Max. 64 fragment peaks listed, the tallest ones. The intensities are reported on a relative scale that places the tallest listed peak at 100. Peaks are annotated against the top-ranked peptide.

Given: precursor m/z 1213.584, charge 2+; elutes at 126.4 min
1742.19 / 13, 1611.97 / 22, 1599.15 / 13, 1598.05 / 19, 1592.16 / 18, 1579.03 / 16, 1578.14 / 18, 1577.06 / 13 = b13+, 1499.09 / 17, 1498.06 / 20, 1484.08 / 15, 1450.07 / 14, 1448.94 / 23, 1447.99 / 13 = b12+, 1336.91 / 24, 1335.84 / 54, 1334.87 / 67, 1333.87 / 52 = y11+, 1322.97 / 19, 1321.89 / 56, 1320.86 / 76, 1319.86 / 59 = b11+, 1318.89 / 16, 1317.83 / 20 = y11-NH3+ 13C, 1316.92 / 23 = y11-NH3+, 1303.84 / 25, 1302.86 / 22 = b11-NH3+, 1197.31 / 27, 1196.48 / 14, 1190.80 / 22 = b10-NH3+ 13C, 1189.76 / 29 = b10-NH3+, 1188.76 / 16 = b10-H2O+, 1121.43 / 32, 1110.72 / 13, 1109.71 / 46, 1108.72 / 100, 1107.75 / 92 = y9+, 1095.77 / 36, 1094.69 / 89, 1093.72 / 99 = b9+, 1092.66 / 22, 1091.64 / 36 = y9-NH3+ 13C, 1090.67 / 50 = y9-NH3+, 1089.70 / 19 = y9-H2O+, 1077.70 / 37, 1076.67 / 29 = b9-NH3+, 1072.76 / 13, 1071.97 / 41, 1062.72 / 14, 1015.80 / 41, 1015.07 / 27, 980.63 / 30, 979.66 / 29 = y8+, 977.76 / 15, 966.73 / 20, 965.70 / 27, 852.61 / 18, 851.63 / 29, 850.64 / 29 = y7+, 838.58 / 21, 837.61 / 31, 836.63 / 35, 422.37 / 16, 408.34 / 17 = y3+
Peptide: VSVLC[+57.0215]QENYLIQEGE[+14.0157]EITC[+57.0215]K (very low, 15%); VSVLC[+57.0215]QENYLIQEGEE[+14.0157]ITC[+57.0215]K (very low, 15%); VSVLC[+57.0215]QENYLIQE[+14.0157]GEEITC[+57.0215]K (very low, 10%); something unlisted (low, 60%)
Same sequence; the site is what is uncertain.

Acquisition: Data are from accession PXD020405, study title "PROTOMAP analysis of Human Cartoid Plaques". This one is from Homo sapiens. The sample: material: carotid atherosclerotic plaque tissue; clinical group: carotid atherosclerosis; method: SDS-PAGE in-gel tryptic digest, label-free LC-MS/MS; fraction: gel band 3. Protease used: trypsin. Peptides were fragmented with CID. Low-resolution MS/MS; allow 0.5 m/z on fragment masses.